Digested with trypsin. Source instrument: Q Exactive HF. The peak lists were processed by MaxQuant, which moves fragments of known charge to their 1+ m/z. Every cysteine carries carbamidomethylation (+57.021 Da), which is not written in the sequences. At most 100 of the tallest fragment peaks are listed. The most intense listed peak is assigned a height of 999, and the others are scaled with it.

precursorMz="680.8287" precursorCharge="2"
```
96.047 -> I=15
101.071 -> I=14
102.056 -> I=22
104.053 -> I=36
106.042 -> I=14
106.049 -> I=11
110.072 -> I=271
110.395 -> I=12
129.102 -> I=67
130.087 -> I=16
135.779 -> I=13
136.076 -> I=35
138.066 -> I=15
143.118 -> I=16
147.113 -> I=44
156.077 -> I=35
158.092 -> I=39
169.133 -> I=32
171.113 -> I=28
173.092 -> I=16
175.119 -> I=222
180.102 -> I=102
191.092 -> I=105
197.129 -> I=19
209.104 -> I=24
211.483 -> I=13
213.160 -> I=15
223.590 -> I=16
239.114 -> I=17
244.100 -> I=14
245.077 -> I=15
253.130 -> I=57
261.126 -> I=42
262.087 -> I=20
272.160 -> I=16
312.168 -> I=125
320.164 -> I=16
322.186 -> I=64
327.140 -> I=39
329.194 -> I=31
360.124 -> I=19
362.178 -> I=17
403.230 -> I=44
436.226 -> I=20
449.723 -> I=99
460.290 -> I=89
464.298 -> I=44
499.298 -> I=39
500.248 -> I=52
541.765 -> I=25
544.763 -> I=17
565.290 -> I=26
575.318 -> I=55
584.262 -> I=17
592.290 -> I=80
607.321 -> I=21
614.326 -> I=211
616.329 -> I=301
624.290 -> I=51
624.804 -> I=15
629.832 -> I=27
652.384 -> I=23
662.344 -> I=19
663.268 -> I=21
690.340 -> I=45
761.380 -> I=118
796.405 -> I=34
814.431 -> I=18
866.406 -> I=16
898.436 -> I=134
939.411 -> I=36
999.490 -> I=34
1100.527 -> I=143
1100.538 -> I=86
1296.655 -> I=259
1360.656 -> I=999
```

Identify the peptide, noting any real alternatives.
1. IM[Oxidation]TTHADDLTAR: 99%

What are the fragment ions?
1360.656  parent
110.072  immonium H
175.119  y1
898.436  y8
761.380  y7
449.723  y8 2+
460.290  y4
1100.538  y10
592.290  y11-CH4SO 2+
575.318  y5
500.248  y9 2+
624.290  y11 2+
690.340  y6
261.126  b2
158.092  y1-NH3
104.053  immonium M
999.490  y9
329.194  y3-H2O
541.765  y10-H2O 2+
607.321  b6-CH4SO
197.129  b2-CH4SO
362.178  b3

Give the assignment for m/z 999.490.
m/z: 999.490 | Ion: y9 | Description: the last 9 residues (THADDLTAR), charge 1+